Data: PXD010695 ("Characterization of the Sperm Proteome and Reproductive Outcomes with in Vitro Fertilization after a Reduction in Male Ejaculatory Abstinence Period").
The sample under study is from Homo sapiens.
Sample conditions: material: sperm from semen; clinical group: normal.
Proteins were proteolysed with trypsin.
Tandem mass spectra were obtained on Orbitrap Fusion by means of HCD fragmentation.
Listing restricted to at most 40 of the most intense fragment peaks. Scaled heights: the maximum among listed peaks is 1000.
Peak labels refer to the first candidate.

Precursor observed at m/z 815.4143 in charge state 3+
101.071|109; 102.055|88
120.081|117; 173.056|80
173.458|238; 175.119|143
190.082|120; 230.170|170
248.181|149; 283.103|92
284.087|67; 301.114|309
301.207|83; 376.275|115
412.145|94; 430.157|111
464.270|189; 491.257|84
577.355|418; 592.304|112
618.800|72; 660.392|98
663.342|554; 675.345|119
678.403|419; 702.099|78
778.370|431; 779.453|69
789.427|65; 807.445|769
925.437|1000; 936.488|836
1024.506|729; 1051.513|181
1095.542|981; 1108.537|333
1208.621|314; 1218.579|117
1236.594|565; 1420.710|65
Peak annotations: 101.071 = imm Q; 102.055 = imm E; 120.081 = imm F; 173.056 = int N[+0.9840]G; 175.119 = y(1); 230.170 = tag ion; 301.114 = int N[+0.9840]GQ; 301.207 = b(1); 430.157 = int EN[+0.9840]GQ; 464.270 = b(2); 491.257 = y(4); 577.355 = b(3); 592.304 = y(5); 660.392 = b(4)-H2O; 663.342 = y(6); 678.403 = b(4); 778.370 = y(7); 779.453 = a(5); 789.427 = b(5)-H2O; 807.445 = b(5); 925.437 = y(8); 936.488 = b(6); 1024.506 = y(9); 1051.513 = b(7); 1095.542 = y(10); 1108.537 = b(8); 1208.621 = y(11); 1218.579 = b(9)-H2O; 1236.594 = b(9); 1420.710 = b(11)
Proposed peptide: [+229.1629]-AYLTEEN[+0.9840]GQIAVFDATNTTR 0.99
Molecular formula: C103[13C]4H167N26[15N]O38 | Monoisotopic mass: 2443.2070 Da | Matched intensity: 89% | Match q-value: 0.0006 | Protein: 6-phosphofructo-2-kinase/fructose-2,6-bisphosphatase 2 (PFKFB2, O60825) | Order not fixed by the main ion series: N17-T19